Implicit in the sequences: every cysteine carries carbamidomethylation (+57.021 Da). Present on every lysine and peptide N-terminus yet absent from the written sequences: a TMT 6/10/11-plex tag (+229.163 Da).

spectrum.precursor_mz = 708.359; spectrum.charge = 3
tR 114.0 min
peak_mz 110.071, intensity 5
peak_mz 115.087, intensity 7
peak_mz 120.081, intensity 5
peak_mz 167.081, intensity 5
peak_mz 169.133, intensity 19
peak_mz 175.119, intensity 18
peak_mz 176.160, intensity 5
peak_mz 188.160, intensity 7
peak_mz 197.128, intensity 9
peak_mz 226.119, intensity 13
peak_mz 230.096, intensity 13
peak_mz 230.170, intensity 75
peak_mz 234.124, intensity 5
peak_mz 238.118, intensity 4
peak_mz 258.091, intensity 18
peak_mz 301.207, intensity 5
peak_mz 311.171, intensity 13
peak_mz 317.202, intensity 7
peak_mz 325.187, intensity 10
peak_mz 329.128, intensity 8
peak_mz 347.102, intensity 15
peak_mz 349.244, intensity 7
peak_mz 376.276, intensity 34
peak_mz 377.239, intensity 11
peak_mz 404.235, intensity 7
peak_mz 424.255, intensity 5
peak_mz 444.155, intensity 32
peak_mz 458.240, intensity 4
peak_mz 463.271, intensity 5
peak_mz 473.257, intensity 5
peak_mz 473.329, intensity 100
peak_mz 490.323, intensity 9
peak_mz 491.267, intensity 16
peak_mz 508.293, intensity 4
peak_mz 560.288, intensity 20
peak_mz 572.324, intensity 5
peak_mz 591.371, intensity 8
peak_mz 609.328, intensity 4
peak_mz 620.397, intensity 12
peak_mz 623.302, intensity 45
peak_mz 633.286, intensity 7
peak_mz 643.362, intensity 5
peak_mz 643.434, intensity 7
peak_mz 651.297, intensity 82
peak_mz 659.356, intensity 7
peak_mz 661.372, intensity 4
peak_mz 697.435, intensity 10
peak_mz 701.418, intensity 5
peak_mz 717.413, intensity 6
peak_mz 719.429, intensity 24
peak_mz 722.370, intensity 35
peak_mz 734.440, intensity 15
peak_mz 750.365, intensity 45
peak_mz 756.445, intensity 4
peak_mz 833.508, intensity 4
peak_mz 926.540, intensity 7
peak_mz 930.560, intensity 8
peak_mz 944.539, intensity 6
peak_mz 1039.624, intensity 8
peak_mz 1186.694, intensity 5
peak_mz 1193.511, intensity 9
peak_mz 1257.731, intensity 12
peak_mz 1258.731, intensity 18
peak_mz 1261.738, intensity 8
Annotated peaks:
ion	m/z
y1 +K	376.276
y2 +P	473.329
y3 +F	620.397
y4 +N	734.440
y5 +V	833.508
y6 +P	930.560
b1 +S	317.202
b2 +S	404.235
b3 +S	491.267
b4 +C	651.297
b5 +V	750.365
b9	1193.511
y4-NH3	717.413
b3-H2O	473.257
b4-H2O	633.286
a3	463.271
a4	623.302
a5	722.370
internal-PVN	311.171
internal-PCA	329.128
internal-CAD	347.102
internal-PCAD	444.155
internal-PVNF	458.240
immonium F	120.081
intact tag	230.170
Assignment: SSSCVPCADPVNFPK
Probability: 99%
Modified residues: only the fixed ones | Molecular formula: C86[13C]8H149N21[15N]2O28S2 | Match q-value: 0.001

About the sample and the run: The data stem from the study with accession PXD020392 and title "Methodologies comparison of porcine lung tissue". The sample derives from Sus scrofa domesticus. Experimental condition: material: lung tissue; tmt mix: control and hydrogen sulfide inhalation lung samples; fraction: fraction 4. The enzyme used for digestion was trypsin. Acquisition: HCD on Orbitrap Fusion Lumos.